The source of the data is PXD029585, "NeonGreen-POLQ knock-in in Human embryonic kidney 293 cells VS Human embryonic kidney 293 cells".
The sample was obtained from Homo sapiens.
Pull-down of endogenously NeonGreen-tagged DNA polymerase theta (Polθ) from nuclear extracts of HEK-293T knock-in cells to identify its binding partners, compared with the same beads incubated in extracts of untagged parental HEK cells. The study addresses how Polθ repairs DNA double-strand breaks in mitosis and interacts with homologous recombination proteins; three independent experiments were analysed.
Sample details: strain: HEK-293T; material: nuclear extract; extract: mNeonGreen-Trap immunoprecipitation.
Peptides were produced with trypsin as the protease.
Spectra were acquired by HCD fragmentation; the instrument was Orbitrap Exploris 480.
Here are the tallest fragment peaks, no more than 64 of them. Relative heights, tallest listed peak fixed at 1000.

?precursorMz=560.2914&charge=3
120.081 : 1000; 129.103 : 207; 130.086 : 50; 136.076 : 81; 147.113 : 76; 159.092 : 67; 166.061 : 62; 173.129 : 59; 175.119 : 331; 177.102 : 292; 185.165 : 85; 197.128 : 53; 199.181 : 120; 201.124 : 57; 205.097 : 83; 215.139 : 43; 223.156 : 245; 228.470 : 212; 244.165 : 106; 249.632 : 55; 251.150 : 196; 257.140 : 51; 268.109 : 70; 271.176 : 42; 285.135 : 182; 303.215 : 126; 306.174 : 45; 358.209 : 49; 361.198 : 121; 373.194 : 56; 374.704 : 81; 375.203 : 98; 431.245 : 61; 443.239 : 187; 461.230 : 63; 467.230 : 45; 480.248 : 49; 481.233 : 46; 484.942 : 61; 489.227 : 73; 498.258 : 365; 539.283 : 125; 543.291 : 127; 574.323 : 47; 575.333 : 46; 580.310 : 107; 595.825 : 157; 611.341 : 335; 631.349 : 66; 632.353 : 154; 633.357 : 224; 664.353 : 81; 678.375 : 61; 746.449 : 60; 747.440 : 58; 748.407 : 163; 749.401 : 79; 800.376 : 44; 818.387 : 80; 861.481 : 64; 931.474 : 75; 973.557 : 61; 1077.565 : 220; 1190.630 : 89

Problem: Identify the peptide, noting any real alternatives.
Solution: {"GFFHISELHIHWR": "near certain"}

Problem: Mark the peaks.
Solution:
F immonium 120.081
y3 498.258
y4 611.341
y1 175.119
a2 177.102
internal-HI-CO 223.156
y8 1077.565
internal-HI 251.150
y10^3 443.239
internal-FH 285.135
y5 748.407
y9^2 595.825
y8^2 539.283
y2 361.198
b2 205.097
y10^2 664.353
y5^2 374.704
b7 818.387
b8 931.474
b4 489.227
W immonium 159.092
y6 861.481
a4 461.230
y6^2 431.245
internal-IS-CO 173.129
internal-IS 201.124
y3^2 249.632
internal-FH-CO 257.140
y3-H2O 480.248
y3-NH3 481.233
y4^2 306.174
b7-H2O 800.376